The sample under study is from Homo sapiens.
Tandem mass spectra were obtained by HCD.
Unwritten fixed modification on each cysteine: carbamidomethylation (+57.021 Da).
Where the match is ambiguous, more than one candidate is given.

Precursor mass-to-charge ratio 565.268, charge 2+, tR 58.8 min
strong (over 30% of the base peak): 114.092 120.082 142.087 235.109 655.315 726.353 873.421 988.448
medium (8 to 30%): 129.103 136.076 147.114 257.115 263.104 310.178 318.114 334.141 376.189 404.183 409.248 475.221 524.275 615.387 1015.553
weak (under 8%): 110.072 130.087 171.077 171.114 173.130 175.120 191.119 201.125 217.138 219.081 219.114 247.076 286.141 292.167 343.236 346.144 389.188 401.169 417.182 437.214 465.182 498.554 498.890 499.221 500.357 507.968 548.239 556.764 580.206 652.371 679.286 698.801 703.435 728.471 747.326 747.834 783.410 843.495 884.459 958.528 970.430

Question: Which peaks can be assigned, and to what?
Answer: 726.353 y6, 988.448 y8, 120.082 immonium F, 655.315 y5, 114.092 a1, 142.087 b1, 235.109 int. DF-CO, 873.421 y7, 310.178 y2, 257.115 b2, 404.183 b3, 524.275 y4, 263.104 int. DF, 147.114 y1, 409.248 y3, 129.103 y1-H2O, 136.076 immonium Y, 475.221 b4, 376.189 a3, 318.114 int. AMD, 334.141 int. DFA, 130.087 y1-NH3, 219.081 int. MD-CO, 247.076 int. MD, 346.144 int. MDV, 417.182 int. AMDV, 437.214 y7++, 970.430 y8-H2O, 219.114 int. FA, 465.182 int. DFAM, 191.119 int. FA-CO, 292.167 y2-H2O

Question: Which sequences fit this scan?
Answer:
* [Acetyl]-VDFAMDVYK - 99%

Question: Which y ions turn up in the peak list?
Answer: y1, y2, y3, y4, y5, y6, y7 and y8.